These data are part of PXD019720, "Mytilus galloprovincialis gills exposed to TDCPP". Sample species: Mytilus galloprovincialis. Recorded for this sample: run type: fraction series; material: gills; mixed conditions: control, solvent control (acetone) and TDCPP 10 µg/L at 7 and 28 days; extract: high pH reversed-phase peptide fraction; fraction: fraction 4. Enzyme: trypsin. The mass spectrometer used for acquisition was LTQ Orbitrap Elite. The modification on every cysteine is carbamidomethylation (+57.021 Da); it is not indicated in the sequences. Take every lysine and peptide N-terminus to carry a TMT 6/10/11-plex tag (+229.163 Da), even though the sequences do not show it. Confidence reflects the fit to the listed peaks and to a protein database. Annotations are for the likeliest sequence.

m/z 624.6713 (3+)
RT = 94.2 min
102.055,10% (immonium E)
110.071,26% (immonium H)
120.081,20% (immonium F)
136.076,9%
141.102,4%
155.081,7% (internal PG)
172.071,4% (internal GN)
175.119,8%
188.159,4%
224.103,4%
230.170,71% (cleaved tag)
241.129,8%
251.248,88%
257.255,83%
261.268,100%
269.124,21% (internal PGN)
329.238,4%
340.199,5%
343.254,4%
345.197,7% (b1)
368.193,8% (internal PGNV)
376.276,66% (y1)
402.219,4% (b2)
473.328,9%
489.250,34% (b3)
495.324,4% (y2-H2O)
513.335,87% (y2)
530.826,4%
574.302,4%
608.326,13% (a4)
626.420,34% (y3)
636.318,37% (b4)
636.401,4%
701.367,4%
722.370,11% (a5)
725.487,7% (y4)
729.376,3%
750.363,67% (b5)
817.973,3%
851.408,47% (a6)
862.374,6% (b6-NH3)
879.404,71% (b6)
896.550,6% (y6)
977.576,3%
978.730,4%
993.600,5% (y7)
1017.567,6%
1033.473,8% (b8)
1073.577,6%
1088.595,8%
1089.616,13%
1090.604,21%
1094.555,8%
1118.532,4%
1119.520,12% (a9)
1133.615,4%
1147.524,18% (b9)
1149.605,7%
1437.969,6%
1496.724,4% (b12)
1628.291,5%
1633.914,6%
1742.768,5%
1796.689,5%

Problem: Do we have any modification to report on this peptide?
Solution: No, none to report.

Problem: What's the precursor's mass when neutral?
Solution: The neutral mass is 1870.992 Da, from (m/z − 1.00728) × 3.

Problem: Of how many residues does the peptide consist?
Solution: The peptide is 13 residues long.

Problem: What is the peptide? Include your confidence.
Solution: {"DGSFNEPGNVIHK": "high"}

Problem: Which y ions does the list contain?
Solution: y1, y2, y3, y4, y6 and y7.

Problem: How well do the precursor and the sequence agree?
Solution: -1.2 ppm, based on a calculated m/z of 624.6720.